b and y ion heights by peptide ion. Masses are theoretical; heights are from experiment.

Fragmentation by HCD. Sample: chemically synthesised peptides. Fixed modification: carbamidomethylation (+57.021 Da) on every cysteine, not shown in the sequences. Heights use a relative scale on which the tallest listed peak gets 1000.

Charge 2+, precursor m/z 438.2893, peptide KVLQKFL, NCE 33
132.102 / 269 "y_1+"
228.171 / 192 "b_2+"
279.170 / 654 "y_2+"
341.255 / 154 "b_3+"
372.742 / 231 "b_6++"
407.265 / 1000 "y_3+"
469.313 / 308 "b_4+"
535.324 / 192 "y_4+"
597.408 / 538 "b_5+"
648.408 / 423 "y_5+"
744.477 / 38 "b_6+"
747.476 / 231 "y_6+"

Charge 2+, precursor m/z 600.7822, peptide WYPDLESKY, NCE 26
182.081 / 70 "y_1+"
310.176 / 30 "y_2+"
350.150 / 200 "b_2+"
397.208 / 40 "y_3+"
426.211 / 220 "y_7++"
447.203 / 20 "b_3+"
507.743 / 30 "y_8++"
510.245 / 20 "b_8++"
526.251 / 20 "y_4+"
639.335 / 40 "y_5+"
754.362 / 40 "y_6+"
851.415 / 1000 "y_7+"
1014.478 / 60 "y_8+"
1019.483 / 10 "b_8+"

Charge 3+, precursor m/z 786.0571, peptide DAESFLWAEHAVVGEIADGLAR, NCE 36
175.119 / 250 "y_1+"
187.071 / 650 "b_2+"
246.156 / 80 "y_2+"
316.114 / 230 "b_3+"
403.146 / 110 "b_4+"
416.262 / 1000 "y_4+"
531.289 / 230 "y_5+"
602.326 / 430 "y_6+"
654.357 / 90 "y_13++"
663.298 / 50 "b_6+"
715.410 / 270 "y_7+"
844.452 / 120 "y_8+"
847.436 / 100 "y_16++"
901.474 / 810 "y_9+"
903.979 / 80 "y_17++"
1000.542 / 670 "y_10+"
1021.029 / 60 "y_19++"
1099.611 / 390 "y_11+"
1170.648 / 430 "y_12+"
1186.516 / 50 "b_10+"
1257.553 / 100 "b_11+"
1307.707 / 110 "y_13+"
1356.622 / 90 "b_12+"
1436.749 / 80 "y_14+"
1455.690 / 40 "b_13+"
1507.786 / 80 "y_15+"

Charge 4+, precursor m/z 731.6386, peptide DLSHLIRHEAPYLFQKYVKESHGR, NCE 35
175.119 / 1000 "y_1+"
229.118 / 188 "b_2+"
232.140 / 62 "y_2+"
453.209 / 125 "b_4+"
456.231 / 312 "y_4+"
488.254 / 125 "y_8++"
551.294 / 250 "b_9++"
552.301 / 125 "y_9++"
566.293 / 125 "b_5+"
585.274 / 375 "y_5+"
586.812 / 312 "b_10++"
616.331 / 62 "y_10++"
635.339 / 125 "b_11++"
689.865 / 125 "y_11++"
713.369 / 500 "y_6+"
716.870 / 250 "b_12++"
746.407 / 125 "y_12++"
773.412 / 188 "b_13++"
786.754 / 62 "y_19+++"
812.437 / 312 "y_7+"
824.448 / 125 "y_20+++"
846.946 / 125 "b_14++"
876.465 / 250 "y_14++"
911.984 / 125 "y_15++"
975.501 / 375 "y_8+"
976.505 / 188 "y_16++"
1103.596 / 125 "y_9+"

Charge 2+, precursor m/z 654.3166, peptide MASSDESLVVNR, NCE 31
175.119 / 300 "y_1+"
203.085 / 400 "b_2+"
289.162 / 180 "y_2+"
290.117 / 110 "b_3+"
388.230 / 340 "y_3+"
487.299 / 380 "y_4+"
600.383 / 160 "y_5+"
687.415 / 520 "y_6+"
816.457 / 440 "y_7+"
931.484 / 380 "y_8+"
1018.516 / 410 "y_9+"
1105.548 / 1000 "y_10+"
1176.585 / 280 "y_11+"

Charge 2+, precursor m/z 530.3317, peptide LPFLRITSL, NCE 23
132.102 / 20 "y_1+"
211.144 / 100 "b_2+"
219.134 / 80 "y_2+"
320.182 / 20 "y_3+"
358.213 / 30 "b_3+"
421.268 / 50 "b_7++"
425.263 / 80 "y_7++"
464.784 / 70 "b_8++"
471.297 / 10 "b_4+"
473.790 / 1000 "y_8++"
589.367 / 50 "y_5+"
627.398 / 20 "b_5+"
702.451 / 70 "y_6+"
740.482 / 20 "b_6+"
841.529 / 80 "b_7+"
849.519 / 310 "y_7+"
928.561 / 40 "b_8+"
946.572 / 140 "y_8+"

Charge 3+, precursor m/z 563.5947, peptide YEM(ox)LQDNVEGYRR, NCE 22
276.156 / 20 "y_4++"
293.113 / 330 "b_2+"
440.149 / 150 "b_3+"
447.233 / 80 "y_7++"
504.746 / 120 "y_8++"
553.233 / 40 "b_4+"
568.776 / 350 "y_9++"
625.318 / 490 "y_10++"
681.291 / 20 "b_5+"
698.836 / 1000 "y_11++"
763.357 / 210 "y_12++"
796.318 / 10 "b_6+"

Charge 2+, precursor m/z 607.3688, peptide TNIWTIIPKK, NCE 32
147.113 / 50 "y_1+"
216.098 / 1000 "b_2+"
275.208 / 50 "y_2+"
329.182 / 200 "b_3+"
372.261 / 760 "y_3+"
443.281 / 10 "y_7++"
485.345 / 120 "y_4+"
499.823 / 20 "y_8++"
515.261 / 40 "b_4+"
598.429 / 60 "y_5+"
616.309 / 20 "b_5+"
699.476 / 260 "y_6+"
729.393 / 10 "b_6+"
885.556 / 340 "y_7+"
998.640 / 100 "y_8+"

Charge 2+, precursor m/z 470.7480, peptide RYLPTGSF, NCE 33
166.086 / 1000 "y_1+"
253.118 / 210 "y_2+"
265.658 / 30 "b_4++"
310.140 / 20 "y_3+"
320.172 / 90 "b_2+"
433.256 / 590 "b_3+"
508.240 / 80 "y_5+"
631.356 / 290 "b_5+"
688.378 / 480 "b_6+"
775.410 / 350 "b_7+"

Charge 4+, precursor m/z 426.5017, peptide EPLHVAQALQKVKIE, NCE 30
148.060 / 582 "y_1+"
261.145 / 388 "y_2+"
308.705 / 60 "y_5++"
372.734 / 104 "y_6++"
389.239 / 403 "y_3+"
429.276 / 254 "y_7++"
455.273 / 1000 "y_12+++"
464.795 / 716 "y_8++"
488.308 / 373 "y_4+"
492.968 / 463 "y_13+++"
525.319 / 119 "y_14+++"
528.824 / 239 "y_9++"
564.343 / 358 "y_10++"
613.877 / 313 "y_11++"
616.403 / 582 "y_5+"
682.406 / 60 "y_12++"
744.461 / 269 "y_6+"
857.545 / 134 "y_7+"
928.583 / 104 "y_8+"